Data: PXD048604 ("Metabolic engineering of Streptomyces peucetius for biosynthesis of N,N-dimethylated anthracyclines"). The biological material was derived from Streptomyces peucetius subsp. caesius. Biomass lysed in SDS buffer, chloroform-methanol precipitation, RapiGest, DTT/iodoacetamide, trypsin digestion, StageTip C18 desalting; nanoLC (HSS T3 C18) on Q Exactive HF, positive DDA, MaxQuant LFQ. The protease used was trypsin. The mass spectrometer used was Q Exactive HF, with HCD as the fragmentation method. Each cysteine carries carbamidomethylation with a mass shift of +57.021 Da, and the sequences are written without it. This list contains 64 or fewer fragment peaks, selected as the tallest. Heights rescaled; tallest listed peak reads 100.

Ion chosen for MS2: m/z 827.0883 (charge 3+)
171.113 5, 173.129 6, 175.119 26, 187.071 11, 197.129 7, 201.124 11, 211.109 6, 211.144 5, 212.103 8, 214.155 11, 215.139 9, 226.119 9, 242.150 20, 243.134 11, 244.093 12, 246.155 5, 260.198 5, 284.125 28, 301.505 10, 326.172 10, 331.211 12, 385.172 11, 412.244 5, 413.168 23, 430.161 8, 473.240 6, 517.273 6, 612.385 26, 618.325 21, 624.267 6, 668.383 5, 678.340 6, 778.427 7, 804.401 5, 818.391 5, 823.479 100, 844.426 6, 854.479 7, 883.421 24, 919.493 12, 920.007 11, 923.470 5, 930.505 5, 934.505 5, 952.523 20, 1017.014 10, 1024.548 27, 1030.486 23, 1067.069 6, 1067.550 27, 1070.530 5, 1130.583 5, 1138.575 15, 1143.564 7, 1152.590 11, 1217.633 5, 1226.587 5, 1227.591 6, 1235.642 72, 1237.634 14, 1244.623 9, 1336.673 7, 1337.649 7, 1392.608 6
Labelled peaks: y1+ = 175.119, y3+ = 331.211, y6+ = 612.385, y8+ = 823.479, y8++ = 412.244, y9+ = 952.523, y10+ = 1067.550, y11+ = 1138.575, y12+ = 1235.642, y12++ = 618.325, y13+ = 1336.673, b2+ = 187.071, b3+ = 244.093, b5+ = 430.161, b9+ = 883.421, b10+ = 1030.486, b11+ = 1143.564, b12+ = 1244.623, y9-H2O+ = 934.505, y12-H2O+ = 1217.633, b12-NH3+ = 1227.591, internal LG = 171.113, internal LT-H2O = 197.129, internal PL = 211.144, internal PN = 212.103, internal LT = 215.139, internal ALG = 242.150, internal PAD = 284.125, internal PLD = 326.172, internal TPAD = 385.172, internal PADE = 413.168, internal PLDF = 473.240, internal PADEPN = 624.267
Shortlist:
1) DAGADKPLDFLTPADEPNPALGVR - 0.99
Modified residues: none
Formula: C109H171N29O37
Calculated monoisotopic mass: 2478.2391 Da
Precursor error: +1.6 ppm
Explained intensity: 70%
Cleavages seen: 14 of 23
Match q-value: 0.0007
Measured neutral mass: 2478.243 Da